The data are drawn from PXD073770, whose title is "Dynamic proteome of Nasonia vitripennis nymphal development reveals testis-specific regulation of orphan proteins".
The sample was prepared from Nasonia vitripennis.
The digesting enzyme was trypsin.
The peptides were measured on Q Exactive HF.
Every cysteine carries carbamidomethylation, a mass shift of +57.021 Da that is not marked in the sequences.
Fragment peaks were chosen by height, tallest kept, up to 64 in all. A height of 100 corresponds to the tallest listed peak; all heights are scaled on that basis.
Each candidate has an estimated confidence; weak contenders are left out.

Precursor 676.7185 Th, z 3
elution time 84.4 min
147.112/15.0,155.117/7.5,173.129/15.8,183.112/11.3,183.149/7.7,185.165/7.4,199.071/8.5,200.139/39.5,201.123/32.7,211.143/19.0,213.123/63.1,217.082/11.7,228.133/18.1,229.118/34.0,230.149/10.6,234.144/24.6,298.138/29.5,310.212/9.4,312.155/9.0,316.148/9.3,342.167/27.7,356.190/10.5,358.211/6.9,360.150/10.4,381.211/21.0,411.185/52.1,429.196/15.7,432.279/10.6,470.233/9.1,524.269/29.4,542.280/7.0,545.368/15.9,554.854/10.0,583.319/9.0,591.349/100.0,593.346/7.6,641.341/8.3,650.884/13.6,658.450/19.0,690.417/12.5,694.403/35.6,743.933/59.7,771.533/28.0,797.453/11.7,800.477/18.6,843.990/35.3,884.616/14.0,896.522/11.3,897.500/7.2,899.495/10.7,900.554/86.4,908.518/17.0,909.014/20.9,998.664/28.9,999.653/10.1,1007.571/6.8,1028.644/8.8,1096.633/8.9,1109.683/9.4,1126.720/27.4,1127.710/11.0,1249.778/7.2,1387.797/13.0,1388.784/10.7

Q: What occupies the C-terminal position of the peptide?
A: The residue is lysine (K).

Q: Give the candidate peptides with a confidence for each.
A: (ac)-AVESIVSGNTKPLVPLFSK
Match confidence: 99%

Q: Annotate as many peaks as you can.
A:
  147.112 y1+
  173.129 int. SI-CO
  183.112 int. SI-H2O
  183.149 int. PL-CO
  199.071 int. ES-H2O
  201.123 int. SI
  211.143 int. PL
  213.123 b2+
  217.082 int. ES
  229.118 int. VE
  230.149 int. TK
  234.144 y2+
  298.138 int. VES-H2O
  310.212 int. PLV
  316.148 int. VES
  342.167 b3+
  358.211 int. PLF
  360.150 int. SGNT
  381.211 y3+
  411.185 b4-H2O+
  429.196 b4+
  524.269 b5-H2O+
  542.280 b5+
  591.349 y5+
  650.884 y12++
  690.417 y6+
  694.403 y13++
  743.933 y14++
  800.477 y15++
  843.990 y16++
  900.554 y8+
  908.518 y17++
  909.014 y17++ 13C
  1028.644 y9+
  1387.797 y13+
Another precursor seems to contribute: NLQNLLILTAIK (2+, m/z 677.43): b2+ 228.133, b3+ 356.190, y4+ 432.279, b4+ 470.233, y5+ 545.368, b5+ 583.319, y6+ 658.450, y7+ 771.533, y8+ 884.616, y9+ 998.664, y10+ 1126.720